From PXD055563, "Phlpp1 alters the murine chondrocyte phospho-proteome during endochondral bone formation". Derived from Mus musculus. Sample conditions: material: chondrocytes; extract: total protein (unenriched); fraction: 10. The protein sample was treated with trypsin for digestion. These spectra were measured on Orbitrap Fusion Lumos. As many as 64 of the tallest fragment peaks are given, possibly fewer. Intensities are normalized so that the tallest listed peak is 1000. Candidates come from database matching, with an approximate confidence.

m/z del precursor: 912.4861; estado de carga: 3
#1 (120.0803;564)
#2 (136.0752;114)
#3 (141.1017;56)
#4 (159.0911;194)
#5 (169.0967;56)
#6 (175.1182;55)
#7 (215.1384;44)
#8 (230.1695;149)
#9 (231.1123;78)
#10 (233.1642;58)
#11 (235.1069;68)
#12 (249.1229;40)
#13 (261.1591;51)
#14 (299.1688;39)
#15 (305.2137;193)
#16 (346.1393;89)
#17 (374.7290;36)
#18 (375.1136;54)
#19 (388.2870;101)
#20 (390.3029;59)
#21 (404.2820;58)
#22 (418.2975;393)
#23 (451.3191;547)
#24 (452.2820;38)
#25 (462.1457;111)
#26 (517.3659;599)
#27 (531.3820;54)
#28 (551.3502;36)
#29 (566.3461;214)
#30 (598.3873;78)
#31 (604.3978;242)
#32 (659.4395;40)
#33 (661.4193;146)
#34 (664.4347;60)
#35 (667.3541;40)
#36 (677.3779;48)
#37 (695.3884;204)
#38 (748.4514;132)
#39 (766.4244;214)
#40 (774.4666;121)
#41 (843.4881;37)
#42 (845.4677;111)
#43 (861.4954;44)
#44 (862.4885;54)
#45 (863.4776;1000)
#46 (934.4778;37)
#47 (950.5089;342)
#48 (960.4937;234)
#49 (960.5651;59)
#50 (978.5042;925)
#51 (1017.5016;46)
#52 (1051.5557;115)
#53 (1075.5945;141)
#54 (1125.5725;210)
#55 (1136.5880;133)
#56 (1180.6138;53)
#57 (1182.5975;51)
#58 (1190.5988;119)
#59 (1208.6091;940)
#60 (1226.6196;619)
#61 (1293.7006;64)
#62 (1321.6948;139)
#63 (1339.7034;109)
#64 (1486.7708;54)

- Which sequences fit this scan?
  [TMTpro]-LVSGSDDFTLFLWSPAEDK[TMTpro], very high, 99%

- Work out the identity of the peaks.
  b6: 863.4776
b9-H2O: 1208.6091
b7: 978.5042
b9: 1226.6196
b2: 517.3659
Imm-F: 120.0803
y1: 451.3191
b1: 418.2975
y6: 950.5089
b3: 604.3978
b7-H2O: 960.4937
y2: 566.3461
y4: 766.4244
b8: 1125.5725
y3: 695.3884
Imm-W: 159.0911
intact tag: 305.2137
b4: 661.4193
b10-H2O: 1321.6948
y7: 1136.5880
b5: 748.4514
b6-H2O: 845.4677
b10: 1339.7034
int. FT-H2O: 231.1123
a1: 390.3029
int. LF-CO: 233.1642
int. PA: 169.0967
int. PA-CO: 141.1017
b11: 1486.7708
int. GSDD: 375.1136
int. LF: 261.1591
y3-H2O: 677.3779
int. TL: 215.1384
int. FT: 249.1229